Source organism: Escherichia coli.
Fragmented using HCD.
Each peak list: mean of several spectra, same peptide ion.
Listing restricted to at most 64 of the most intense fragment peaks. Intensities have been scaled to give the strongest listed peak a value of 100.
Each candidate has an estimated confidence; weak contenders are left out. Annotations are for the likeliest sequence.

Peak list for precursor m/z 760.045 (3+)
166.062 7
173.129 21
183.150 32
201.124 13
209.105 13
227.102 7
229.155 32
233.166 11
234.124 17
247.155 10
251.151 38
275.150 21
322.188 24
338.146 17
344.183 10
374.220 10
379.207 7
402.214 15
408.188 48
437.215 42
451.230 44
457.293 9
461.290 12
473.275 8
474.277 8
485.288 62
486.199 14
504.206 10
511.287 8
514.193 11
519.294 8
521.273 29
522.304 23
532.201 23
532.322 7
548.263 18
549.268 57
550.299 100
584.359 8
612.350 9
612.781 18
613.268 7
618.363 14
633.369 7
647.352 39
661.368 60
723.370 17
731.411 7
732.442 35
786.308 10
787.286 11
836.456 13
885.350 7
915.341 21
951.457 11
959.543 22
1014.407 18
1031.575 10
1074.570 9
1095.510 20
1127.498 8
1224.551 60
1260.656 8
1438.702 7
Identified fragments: a2 at 173.129, b2 at 201.124, y3 at 379.207, y8^2 at 612.781, y4 at 787.286, y5 at 915.341, y6 at 1014.407, y7 at 1127.498, y8 at 1224.551, y10 at 1438.702
Plausible peptides:
- VTPLTAQETLPLVQC(+305.07)FGR, fairly confident
Calculated monoisotopic mass: 2277.1133 Da
Bonds covered: 8 of 17
From protein: Molybdopterin molybdenumtransferase (moeA, P12281)
Taxon: Escherichia coli
Order taken from the database: V1-T2, P3-E8, T9-L10, F16-R18